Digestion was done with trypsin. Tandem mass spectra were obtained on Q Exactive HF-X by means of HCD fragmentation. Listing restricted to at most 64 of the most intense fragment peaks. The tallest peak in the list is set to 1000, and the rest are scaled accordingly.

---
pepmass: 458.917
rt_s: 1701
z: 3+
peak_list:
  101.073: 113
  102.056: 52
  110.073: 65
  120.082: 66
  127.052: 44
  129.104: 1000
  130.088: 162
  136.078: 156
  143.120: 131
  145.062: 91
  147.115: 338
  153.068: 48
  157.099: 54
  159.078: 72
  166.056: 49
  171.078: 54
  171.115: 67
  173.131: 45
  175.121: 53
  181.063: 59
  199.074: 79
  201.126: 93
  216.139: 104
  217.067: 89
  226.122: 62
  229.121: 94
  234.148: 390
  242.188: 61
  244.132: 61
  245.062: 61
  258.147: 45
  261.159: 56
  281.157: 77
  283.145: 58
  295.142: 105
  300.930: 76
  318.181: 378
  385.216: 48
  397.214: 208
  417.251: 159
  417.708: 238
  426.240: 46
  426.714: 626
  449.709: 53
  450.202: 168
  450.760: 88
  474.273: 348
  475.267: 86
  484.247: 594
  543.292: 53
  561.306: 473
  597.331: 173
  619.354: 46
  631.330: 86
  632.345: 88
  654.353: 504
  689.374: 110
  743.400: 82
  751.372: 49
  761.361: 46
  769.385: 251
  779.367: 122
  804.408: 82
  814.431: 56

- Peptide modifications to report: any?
  Yes. Modification entry: deamidation on N6.

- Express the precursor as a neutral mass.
  1373.729 Da, where the mass equals 3 times (m/z − 1.00728).

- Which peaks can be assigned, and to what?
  [(147.12, "y1 +K"), (261.16, "y2 +N"), (318.18, "y3 +G"), (417.25, "y4 +V"), (474.27, "y5 +G"), (561.31, "y6 +S"), (281.16, "y6++"), (632.35, "y7 +A"), (631.33, "y13++"), (242.19, "b2 +IK"), (743.40, "b7"), (129.10, "y1-H2O"), (130.09, "y1-NH3"), (244.13, "y2-NH3"), (543.29, "y6-H2O"), (102.06, "imm. E")]

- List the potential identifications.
  IKVETN[+0.9840]GASGVGNK
Conf.: probable